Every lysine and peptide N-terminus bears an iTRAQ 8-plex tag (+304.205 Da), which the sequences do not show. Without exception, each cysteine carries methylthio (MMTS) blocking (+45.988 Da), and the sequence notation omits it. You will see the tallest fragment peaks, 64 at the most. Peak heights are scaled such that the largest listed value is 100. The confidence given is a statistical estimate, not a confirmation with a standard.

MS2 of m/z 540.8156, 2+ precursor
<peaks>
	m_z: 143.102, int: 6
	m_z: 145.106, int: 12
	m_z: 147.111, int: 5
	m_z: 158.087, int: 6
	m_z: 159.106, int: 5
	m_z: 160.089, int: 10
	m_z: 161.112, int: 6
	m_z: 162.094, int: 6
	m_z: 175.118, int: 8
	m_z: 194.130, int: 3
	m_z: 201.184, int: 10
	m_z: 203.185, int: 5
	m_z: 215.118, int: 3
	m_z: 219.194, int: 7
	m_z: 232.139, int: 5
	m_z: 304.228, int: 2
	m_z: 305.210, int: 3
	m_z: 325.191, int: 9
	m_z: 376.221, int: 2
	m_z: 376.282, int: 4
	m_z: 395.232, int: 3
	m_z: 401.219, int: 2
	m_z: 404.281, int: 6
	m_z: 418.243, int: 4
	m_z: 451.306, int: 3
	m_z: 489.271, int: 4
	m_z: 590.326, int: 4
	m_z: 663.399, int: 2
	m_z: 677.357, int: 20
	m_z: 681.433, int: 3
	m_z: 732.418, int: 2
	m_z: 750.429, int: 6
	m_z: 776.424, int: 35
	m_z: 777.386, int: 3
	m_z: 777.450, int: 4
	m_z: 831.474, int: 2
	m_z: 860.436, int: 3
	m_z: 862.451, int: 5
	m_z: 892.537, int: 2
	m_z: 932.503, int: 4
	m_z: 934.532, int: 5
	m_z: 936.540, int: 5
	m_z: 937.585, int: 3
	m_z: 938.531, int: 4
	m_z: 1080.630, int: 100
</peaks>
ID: VSTASVGR [probable]
Mods: only the fixed ones; Calculated monoisotopic mass: 1079.6242 Da; Explained intensity: 49%; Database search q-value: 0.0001; From protein: Ribosome biogenesis regulatory protein homolog (RRS1, Q15050); Protein's organism: Homo sapiens; Observed mass: 1079.617 Da; Stretches of unproven order: none
Peak annotations:
175.118: y1
232.139: y2
305.210: tag ion
376.282: a1
401.219: y4-NH3
404.281: b1
418.243: y4
489.271: y5
590.326: y6
663.399: b4
677.357: y7
732.418: b5-H2O
750.429: b5
831.474: b6-H2O
1080.630: parent

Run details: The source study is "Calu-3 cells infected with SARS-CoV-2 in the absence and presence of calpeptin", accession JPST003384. Organism(s): Homo sapiens. The sample: strain: Calu-3; material: cells. The peptides result from digestion with trypsin. Instrument | TripleTOF 5600.